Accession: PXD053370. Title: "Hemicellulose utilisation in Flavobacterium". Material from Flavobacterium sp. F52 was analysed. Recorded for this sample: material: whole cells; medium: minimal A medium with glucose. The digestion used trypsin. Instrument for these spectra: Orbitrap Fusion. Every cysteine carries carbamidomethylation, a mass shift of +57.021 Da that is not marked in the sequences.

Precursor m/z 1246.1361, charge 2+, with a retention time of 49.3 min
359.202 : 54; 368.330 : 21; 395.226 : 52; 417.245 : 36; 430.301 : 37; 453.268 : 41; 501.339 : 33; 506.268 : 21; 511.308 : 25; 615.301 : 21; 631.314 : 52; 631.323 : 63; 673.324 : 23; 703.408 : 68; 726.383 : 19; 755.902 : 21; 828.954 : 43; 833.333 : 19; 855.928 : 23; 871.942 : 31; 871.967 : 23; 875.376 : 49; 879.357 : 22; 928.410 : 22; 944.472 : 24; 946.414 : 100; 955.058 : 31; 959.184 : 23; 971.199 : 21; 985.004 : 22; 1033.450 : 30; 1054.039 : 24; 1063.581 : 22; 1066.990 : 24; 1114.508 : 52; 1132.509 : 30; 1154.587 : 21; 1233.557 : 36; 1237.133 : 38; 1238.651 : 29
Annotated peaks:
| m/z | ion |
|---|---|
| 430.301 | y4 |
| 501.339 | y5 +A |
| 703.408 | y7 +MA |
| 631.314 | b6 |
| 875.376 | b8 +DE |
| 946.414 | b9 +A |
| 1033.450 | b10 +S |
| 1132.509 | b11 +V |
| 1233.557 | b12 +T |
| 928.410 | b9-H2O |
| 1114.508 | b11-H2O |
| 1237.133 | parent-H2O++ |
Call: GTDMLLDEASVTGTANIVMAAVLAK
Probability correct: 90%
Other contenders: none
Modifications: none | Molecular formula: C106H183N27O37S2 | Mass error: -5.3 ppm | Explained intensity: 41% | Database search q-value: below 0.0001 | From protein: UDP-N-acetylglucosamine 1-carboxyvinyltransferase (murA, A0ABY0M0L1) | Residues the ladder does not order: G1-L6, D7-E8, G13-V18, M19-A20, V22-K25